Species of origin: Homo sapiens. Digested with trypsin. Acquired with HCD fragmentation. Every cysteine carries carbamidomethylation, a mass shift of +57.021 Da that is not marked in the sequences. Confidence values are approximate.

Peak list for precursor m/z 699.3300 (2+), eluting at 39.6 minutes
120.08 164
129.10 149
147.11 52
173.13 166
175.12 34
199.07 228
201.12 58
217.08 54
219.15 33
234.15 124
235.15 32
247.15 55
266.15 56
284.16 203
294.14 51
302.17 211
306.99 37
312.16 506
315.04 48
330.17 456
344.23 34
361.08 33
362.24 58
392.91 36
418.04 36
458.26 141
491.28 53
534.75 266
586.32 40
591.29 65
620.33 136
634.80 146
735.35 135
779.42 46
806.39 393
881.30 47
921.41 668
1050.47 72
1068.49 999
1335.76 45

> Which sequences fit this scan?
[+42.0106]-SSIFDADEEKSK, fairly confident

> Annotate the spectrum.
120.08 Imm-F | 129.10 y1-H2O+ | 147.11 y1+ | 173.13 internal SI-CO | 199.07 b2-H2O+ | 201.12 internal SI | 217.08 b2+ | 234.15 y2+ | 302.17 a3+ | 312.16 b3-H2O+ | 330.17 b3+ | 344.23 y3-H2O+ | 362.24 y3+ | 491.28 y4+ | 534.75 y9++ | 591.29 y10++ | 620.33 y5+ | 634.80 y11++ | 735.35 y6+ | 806.39 y7+ | 921.41 y8+ | 1050.47 y9-H2O+ | 1068.49 y9+

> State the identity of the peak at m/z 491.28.
That peak, m/z 491.28, is y4+: the last 4 residues (EKSK), charge 1+.

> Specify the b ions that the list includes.
b2 and b3.